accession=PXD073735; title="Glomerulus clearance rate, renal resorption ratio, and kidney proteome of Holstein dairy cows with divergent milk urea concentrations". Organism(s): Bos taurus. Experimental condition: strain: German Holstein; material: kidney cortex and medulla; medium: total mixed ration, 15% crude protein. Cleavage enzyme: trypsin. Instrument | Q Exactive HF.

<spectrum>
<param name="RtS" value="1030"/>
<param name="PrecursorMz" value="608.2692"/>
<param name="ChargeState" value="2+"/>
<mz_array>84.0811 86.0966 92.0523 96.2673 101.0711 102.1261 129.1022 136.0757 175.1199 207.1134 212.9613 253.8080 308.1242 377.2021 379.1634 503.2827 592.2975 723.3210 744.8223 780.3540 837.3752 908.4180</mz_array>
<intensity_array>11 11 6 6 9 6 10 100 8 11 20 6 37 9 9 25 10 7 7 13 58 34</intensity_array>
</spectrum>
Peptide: SGYAGGMSQTEK [0.99]
Modified residues: none
Calculated monoisotopic mass: 1214.5238 Da
Error: +0.1 ppm
Explained intensity: 74%
Source protein: long-chain-fatty-acid--CoA ligase (SLC27A2, F1MQP2)
Organism: Bos taurus
Measured neutral mass: 1214.524 Da
Specificity: one end was not made by the enzyme
Matched peaks: 84.0811 -> Imm-K-NH3; 101.0711 -> Imm-Q; 129.1022 -> y1-H2O; 136.0757 -> Imm-Y; 308.1242 -> b3; 377.2021 -> y3; 379.1634 -> b4; 592.2975 -> y5; 723.3210 -> y6; 780.3540 -> y7; 837.3752 -> y8; 908.4180 -> y9